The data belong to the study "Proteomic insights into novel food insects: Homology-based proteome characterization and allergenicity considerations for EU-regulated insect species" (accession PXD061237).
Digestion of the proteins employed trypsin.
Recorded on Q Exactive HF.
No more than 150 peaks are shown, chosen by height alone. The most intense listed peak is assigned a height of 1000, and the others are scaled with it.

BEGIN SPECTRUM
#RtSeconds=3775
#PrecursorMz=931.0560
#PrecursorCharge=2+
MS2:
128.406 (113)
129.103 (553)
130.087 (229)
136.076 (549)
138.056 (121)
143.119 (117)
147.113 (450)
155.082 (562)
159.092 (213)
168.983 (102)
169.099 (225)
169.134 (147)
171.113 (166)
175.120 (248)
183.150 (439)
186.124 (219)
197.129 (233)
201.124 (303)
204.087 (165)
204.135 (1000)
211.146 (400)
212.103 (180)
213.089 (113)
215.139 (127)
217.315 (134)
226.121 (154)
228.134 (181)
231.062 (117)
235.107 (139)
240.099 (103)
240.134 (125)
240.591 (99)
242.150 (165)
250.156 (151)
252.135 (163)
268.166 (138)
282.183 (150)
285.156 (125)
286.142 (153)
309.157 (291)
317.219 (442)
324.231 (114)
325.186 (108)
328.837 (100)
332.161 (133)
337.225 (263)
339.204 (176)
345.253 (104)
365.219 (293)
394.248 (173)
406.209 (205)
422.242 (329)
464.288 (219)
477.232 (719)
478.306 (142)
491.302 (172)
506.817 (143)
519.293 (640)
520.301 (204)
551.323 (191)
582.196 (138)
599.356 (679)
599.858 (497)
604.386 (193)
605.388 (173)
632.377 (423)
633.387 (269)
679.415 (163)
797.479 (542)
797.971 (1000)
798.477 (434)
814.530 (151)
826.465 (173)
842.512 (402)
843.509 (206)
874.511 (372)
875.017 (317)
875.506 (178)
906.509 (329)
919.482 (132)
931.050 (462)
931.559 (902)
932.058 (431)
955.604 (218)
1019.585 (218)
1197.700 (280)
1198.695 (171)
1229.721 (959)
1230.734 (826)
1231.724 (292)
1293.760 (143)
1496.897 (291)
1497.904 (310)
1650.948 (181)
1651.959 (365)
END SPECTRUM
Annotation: 204.14 y2, 1229.72 y12, 931.56 p^2 iso1, 1230.73 y12 iso1, 519.29 b6, 155.08 internal PG, 129.10 y1-H2O, 797.48 y16^2, 931.05 p^2, 147.11 y1, 317.22 y3, 183.15 a2, 932.06 p^2 iso2, 632.38 b7, 842.51 b9, 211.15 b2, 874.51 y18^2, 906.51 y9, 875.02 y18^2 iso1, 1497.90 y15 iso1, 201.12 internal LS, 365.22 b4, 309.16 internal GPPG, 1496.90 y15, 1197.70 b13, 337.23 a4, 130.09 y1-NH3, 464.29 y4, 186.12 y2-H2O, 1019.59 y10, 955.60 b10, 843.51 b9 iso1, 406.21 internal PGPPG, 520.30 b6 iso1, 604.39 a7, 551.32 y5, 1650.95 y17, 491.30 a6, 1198.70 b13 iso1, 171.11 internal GL, 252.14 internal PGP, 250.16 b3-H2O, 1293.76 b14-NH3, 478.31 internal PGLPI, 235.11 internal SF, 268.17 b3, 285.16 internal LGN, 143.12 internal GL-CO, 324.23 internal LPI
Rank 1: IPGPPGLPILGNALSFIGK (confidence 0.99)
Elemental formula: C89H145N21O22; Monoisotopic mass: 1860.0873 Da; Backbone bonds with an ion: 14 of 18; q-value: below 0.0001; Neutral mass: 1860.097 Da